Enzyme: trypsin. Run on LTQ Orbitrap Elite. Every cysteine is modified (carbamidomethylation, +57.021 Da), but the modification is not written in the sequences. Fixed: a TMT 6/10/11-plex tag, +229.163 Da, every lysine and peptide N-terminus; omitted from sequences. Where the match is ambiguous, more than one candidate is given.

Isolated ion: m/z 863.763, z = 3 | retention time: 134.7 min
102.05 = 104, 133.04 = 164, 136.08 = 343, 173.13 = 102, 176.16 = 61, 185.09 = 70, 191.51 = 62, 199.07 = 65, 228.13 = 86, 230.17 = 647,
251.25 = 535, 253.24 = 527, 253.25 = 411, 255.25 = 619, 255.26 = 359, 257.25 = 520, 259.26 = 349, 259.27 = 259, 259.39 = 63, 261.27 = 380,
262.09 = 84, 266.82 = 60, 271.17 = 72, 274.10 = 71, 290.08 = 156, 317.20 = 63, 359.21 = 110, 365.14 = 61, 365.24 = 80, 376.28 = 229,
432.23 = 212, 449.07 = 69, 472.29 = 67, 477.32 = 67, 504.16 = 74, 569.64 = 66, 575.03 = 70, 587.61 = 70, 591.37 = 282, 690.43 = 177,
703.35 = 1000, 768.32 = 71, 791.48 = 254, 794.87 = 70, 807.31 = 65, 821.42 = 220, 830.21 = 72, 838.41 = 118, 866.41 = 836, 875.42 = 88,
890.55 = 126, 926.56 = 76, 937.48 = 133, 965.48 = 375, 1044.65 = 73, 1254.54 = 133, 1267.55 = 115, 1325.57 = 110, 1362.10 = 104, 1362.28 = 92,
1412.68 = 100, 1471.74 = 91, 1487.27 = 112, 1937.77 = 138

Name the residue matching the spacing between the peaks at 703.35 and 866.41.
The two peaks differ by 163.06; this matches tyrosine (Y), residue mass 163.06.

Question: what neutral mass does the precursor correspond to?
Mass (neutral) 2588.267 Da, computed as (m/z − 1.00728) × 3.

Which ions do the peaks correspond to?
376.28 y1 +K
477.32 y2 +T
591.37 y3 +N
690.43 y4 +V
791.48 y5 +T
890.55 y6 +V
317.20 b1 +S
432.23 b2 +D
703.35 b5 +VGD
866.41 b6 +Y
965.48 b7 +V
1254.54 b9 +CE
838.41 a6
937.48 a7
274.10 internal TDG
102.05 imm E
133.04 imm C(cam)
136.08 imm Y
230.17 intact tag

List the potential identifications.
#1 SDVGDYVCEATDGTVTVNTK | very strong

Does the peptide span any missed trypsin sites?
Zero.